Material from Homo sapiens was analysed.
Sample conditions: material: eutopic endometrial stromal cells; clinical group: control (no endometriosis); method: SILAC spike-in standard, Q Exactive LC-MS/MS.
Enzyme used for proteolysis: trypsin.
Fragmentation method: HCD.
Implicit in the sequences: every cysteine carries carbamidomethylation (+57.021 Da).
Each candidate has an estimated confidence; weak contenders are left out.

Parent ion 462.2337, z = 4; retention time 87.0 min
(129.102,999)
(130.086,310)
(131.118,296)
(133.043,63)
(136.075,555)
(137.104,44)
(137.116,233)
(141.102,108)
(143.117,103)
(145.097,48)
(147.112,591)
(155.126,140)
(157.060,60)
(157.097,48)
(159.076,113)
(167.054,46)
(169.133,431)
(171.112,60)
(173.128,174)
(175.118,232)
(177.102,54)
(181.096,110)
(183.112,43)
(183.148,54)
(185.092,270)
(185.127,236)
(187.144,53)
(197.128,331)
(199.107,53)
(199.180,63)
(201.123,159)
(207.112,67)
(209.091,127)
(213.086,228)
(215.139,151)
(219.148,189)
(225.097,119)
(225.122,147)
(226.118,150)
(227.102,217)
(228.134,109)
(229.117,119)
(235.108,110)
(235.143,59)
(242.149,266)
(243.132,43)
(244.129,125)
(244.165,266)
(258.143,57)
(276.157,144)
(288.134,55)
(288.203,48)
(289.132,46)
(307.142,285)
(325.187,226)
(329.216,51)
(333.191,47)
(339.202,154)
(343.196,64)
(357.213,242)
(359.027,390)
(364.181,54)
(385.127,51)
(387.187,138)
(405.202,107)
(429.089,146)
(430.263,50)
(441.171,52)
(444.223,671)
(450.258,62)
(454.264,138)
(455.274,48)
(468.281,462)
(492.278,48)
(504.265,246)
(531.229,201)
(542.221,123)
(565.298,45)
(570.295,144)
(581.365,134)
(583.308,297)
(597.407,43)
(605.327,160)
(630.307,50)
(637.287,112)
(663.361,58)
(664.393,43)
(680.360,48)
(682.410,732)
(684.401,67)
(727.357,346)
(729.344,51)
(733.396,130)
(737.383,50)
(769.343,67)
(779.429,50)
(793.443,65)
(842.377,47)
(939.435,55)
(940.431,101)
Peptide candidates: {"DKLPQ[Deamidated]PVQPDPVSHCK": 0.99}
Molecular formula: C80H128N22O26S
Calculated mass: 1844.9091 Da
Source protein: Integrin beta-1 (ITGB1, P05556)
Taxon: Homo sapiens
Stretches of unproven order: D1-K2, S13-H14
Fragment annotation:
147.112  y1
307.142  y2
531.229  y4
630.307  y5
727.357  y6
364.181  y6^2+
842.377  y7
939.435  y8
244.129  b2
357.213  b3
454.264  b4
583.308  b5
680.360  b6
779.429  b7
129.102  y1-H2O
130.086  y1-NH3
289.132  y2-H2O
226.118  b2-H2O
227.102  b2-NH3
339.202  b3-H2O
565.298  b5-H2O
329.216  a3
325.187  internal-PVQ
385.127  internal-SHC
468.281  internal-KLPQ[Deamidated]
133.043  C(cam) immonium